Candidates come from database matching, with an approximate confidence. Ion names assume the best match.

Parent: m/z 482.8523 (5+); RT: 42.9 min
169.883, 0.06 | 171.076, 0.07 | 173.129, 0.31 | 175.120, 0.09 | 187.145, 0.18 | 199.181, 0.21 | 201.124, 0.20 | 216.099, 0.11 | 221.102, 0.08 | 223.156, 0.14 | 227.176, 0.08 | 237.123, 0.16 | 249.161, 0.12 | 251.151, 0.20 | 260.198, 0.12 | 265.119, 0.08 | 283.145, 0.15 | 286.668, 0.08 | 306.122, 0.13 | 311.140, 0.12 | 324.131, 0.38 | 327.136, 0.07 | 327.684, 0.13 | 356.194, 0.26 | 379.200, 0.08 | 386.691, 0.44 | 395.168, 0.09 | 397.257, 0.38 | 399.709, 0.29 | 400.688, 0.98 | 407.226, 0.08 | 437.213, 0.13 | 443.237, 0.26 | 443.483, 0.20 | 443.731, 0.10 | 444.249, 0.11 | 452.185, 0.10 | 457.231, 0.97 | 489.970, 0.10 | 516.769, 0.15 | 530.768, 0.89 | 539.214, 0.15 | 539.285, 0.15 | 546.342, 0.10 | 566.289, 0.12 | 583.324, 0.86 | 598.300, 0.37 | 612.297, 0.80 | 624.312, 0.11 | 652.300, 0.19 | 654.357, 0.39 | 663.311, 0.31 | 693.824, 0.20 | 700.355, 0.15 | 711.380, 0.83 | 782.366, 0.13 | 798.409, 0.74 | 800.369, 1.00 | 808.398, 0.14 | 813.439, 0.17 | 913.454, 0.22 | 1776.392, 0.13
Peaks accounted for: {"260.198": "y2 +LK", "397.257": "y3 +H", "583.324": "y5 +GE", "654.357": "y6 +A", "327.684": "y6(2+)", "711.380": "y7 +G", "356.194": "y7(2+)", "798.409": "y8 +S", "399.709": "y8(2+)", "663.311": "b5", "800.369": "b6 +H", "400.688": "b6(2+)", "913.454": "b7 +I", "457.231": "b7(2+)", "530.768": "b8(2+) +F", "612.297": "b9(2+) +Y", "693.824": "b10(2+) +Y", "566.289": "y5-NH3", "782.366": "b6-H2O", "173.129": "internal-LS-CO", "199.181": "internal-LL-CO", "201.124": "internal-LS", "216.099": "internal-SGA", "223.156": "internal-HI-CO", "227.176": "internal-LL", "251.151": "internal-HI", "283.145": "internal-FY-CO", "306.122": "internal-GEH-H2O", "311.140": "internal-FY", "324.131": "internal-GEH", "327.136": "internal-YY", "395.168": "internal-AGEH", "437.213": "internal-GEHL"}
Suggested sequence: EERTFHIFYYLLSGAGEHLK (confident, 99%)
Calculated mass: 2409.2117 Da | Share of listed intensity explained: 74% | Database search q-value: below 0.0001 | Source protein: Myosin-9 (MYH9, P35579) | Residues: 270-289 | Taxon: Homo sapiens | Measured neutral mass: 2409.225 Da | Order not fixed by the main ion series: E1-F5, G16-E17, L19-K20

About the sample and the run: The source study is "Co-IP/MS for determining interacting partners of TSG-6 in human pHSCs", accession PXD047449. organism=Homo sapiens. Sample details: material: primary hepatic stellate cells; treatment: recombinant His-tagged TSG-6; time: 2 h; extract: anti-His tag co-immunoprecipitation. The proteins had been digested by trypsin. Fragmentation: HCD; instrument: Orbitrap Fusion.